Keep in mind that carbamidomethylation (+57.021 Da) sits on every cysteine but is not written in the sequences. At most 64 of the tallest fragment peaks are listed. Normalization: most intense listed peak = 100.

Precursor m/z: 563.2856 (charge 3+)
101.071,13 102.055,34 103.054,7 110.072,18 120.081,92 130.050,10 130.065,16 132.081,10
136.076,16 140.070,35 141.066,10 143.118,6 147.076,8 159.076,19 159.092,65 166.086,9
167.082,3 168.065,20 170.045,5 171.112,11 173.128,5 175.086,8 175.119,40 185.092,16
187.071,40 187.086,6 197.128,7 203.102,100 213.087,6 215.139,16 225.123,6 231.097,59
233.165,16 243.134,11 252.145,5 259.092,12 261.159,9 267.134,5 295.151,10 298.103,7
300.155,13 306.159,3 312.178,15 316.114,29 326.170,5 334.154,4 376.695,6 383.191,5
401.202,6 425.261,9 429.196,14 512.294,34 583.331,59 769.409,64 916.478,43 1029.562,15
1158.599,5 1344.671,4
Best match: TELGEELFWASIHR
Match confidence: 0.99
Modifications: none
Formula: C77H114N20O23
Calculated monoisotopic mass: 1686.8366 Da
Cleavages seen: 12 of 13
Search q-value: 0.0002
Precursor neutral mass: 1686.835 Da
Order not shown by the fragments: T1-E2
Fragment matches:
  102.055 E immonium
  110.072 H immonium
  120.081 F immonium
  141.066 int AS-H2O
  143.118 int LG-CO
  159.076 int AS
  159.092 W immonium
  171.112 int LG
  175.119 y1
  187.071 int GE
  203.102 a2
  213.087 b2-H2O
  215.139 int EL-CO
  225.123 int EL-H2O
  231.097 b2
  233.165 int LF-CO
  243.134 int EL
  259.092 int EE
  261.159 int LF
  295.151 y2-NH3
  298.103 int GEE-H2O
  300.155 int ELG
  306.159 int FW-CO
  312.178 y2
  316.114 int GEE
  326.170 b3-H2O
  334.154 int FW
  376.695 y6-NH3^2
  383.191 b4-H2O
  401.202 b4
  425.261 y3
  429.196 int ELGE
  512.294 y4
  583.331 y5
  769.409 y6
  916.478 y7
  1029.562 y8
  1158.599 y9
  1344.671 y11

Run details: The biological material was derived from Synechococcus elongatus PCC 7942 = FACHB-805. The sample: strain: PCC 7942; material: isolated thylakoid membranes; genotype: wild type; medium: BG11; treatment: growth light (40 µmol photons m-2 s-1); time: 14 days. The digest was prepared with trypsin. Which instrument? Q Exactive.